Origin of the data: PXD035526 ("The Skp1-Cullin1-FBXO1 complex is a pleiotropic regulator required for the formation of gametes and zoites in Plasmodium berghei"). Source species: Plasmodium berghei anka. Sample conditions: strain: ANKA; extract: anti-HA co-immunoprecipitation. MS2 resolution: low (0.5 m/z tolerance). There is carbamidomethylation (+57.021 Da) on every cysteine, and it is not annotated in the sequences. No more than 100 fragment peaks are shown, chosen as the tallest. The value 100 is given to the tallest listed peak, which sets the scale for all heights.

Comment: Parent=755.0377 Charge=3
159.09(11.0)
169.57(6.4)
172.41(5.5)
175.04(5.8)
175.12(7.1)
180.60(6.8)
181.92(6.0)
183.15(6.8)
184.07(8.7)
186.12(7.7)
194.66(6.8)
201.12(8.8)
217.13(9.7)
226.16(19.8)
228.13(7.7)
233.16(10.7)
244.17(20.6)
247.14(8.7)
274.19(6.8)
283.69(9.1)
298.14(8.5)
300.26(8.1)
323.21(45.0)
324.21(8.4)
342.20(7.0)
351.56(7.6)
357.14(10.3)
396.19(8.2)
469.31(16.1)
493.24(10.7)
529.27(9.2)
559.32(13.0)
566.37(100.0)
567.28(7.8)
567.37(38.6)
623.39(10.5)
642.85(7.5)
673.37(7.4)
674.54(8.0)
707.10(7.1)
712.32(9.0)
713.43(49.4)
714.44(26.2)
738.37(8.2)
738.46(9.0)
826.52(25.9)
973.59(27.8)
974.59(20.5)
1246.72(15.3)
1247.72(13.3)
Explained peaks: nothing assigned
What it could be: unknown